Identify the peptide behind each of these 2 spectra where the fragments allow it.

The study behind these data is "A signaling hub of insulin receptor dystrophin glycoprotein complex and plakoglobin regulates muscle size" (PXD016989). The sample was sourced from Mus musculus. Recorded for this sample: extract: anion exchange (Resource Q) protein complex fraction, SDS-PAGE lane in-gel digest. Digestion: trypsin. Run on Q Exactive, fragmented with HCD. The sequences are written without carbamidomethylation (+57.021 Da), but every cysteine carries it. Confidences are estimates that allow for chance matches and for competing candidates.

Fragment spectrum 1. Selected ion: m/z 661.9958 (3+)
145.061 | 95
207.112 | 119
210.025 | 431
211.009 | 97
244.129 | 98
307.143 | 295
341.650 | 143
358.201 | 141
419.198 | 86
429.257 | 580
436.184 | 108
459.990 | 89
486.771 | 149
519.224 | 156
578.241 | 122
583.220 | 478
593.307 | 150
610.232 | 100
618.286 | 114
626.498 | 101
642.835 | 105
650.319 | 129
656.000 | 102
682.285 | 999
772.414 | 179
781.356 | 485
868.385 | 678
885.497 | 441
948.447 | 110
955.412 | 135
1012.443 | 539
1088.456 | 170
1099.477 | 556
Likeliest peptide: KLKETN(deam)GLSGSSVVM(ox)ECK (0.40)
Neutral mass: 1982.966 Da
Annotated peaks: 145.061 (SG internal), 307.143 (y2), 341.650 (y5^2), 358.201 (b6^2), 436.184 (y3), 486.771 (b9^2), 519.224 (y4-64), 583.220 (y4), 593.307 (b12-18^2), 618.286 (y5-64), 642.835 (b13-18^2), 656.000 (p-18^3), 682.285 (y5), 772.414 (b7), 781.356 (y6), 868.385 (y7), 885.497 (b8), 948.447 (y9-64), 955.412 (y8), 1012.443 (y9), 1099.477 (y10)

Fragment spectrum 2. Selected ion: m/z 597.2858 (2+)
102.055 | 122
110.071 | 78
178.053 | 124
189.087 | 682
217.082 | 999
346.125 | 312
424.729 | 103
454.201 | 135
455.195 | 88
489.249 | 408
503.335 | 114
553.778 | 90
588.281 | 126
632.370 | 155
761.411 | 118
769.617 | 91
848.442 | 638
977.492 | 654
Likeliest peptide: SEESEELRSK (0.99)
Explained intensity: 90% | Protein match: Titin (Ttn, A2ASS6) | Species: Mus musculus | Neutral mass: 1192.557 Da | Cleavage: one end was not made by the enzyme
Annotated peaks: 102.055 (imm(E)), 189.087 (a2), 217.082 (b2), 346.125 (b3), 424.729 (y7^2), 489.249 (y8^2), 503.335 (y4), 553.778 (y9^2), 588.281 (p-18^2), 632.370 (y5), 761.411 (y6), 848.442 (y7), 977.492 (y8)